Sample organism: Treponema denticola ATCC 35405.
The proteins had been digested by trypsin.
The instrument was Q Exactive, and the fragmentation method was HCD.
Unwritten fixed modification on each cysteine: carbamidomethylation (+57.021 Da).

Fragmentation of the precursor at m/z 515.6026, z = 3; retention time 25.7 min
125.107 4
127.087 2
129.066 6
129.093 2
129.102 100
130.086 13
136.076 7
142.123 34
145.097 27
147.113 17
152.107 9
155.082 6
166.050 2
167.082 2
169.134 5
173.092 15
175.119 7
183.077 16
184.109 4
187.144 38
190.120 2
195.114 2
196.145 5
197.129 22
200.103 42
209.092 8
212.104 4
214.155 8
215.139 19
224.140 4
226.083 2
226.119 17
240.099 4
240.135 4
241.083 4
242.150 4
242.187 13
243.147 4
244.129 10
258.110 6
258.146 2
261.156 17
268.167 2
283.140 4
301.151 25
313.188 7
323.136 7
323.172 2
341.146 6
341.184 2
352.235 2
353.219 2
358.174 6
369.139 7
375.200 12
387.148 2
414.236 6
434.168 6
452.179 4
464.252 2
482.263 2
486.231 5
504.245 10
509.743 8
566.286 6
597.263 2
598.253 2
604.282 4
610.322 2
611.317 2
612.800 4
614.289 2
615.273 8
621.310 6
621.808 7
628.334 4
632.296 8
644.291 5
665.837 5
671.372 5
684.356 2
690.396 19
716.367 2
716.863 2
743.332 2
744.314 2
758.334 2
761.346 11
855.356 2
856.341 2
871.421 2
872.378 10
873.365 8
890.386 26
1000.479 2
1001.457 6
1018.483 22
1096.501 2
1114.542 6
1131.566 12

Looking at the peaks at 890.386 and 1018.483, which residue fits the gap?
Delta = 128.097; match: lysine (K) (residue mass 128.095).

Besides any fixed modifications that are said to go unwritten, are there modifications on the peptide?
The answer is no.

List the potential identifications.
{"ITAQLKEEQENNK": 0.99}

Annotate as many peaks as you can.
y(1)-18 129.102 | y(1)-17 130.086 | y(1) 147.113 | a(2) 187.144 | b(2)-18 197.129 | b(2) 215.139 | y(2)-18 243.147 | y(2)-17 244.129 | y(2) 261.156 | b(3)-18 268.167 | internal TAQ-18 283.140 | internal TAQ 301.151 | internal AQL 313.188 | y(3)-17 358.174 | y(3) 375.200 | b(4) 414.236 | y(4)-18 486.231 | y(4) 504.245 | y(8)^2+ 509.743 | y(9)^2+ 566.286 | y(5)-18 614.289 | y(5)-17 615.273 | y(10)-18^2+ 621.310 | y(10)-17^2+ 621.808 | y(5) 632.296 | y(11)^2+ 665.837 | y(12)^2+ 716.367 | y(12)^2+ M+1 716.863 | y(6)-18 743.332 | y(6)-17 744.314 | y(6) 761.346 | y(7)-18 872.378 | y(7)-17 873.365 | y(7) 890.386 | y(8)-18 1000.479 | y(8)-17 1001.457 | y(8) 1018.483 | y(9)-17 1114.542 | y(9) 1131.566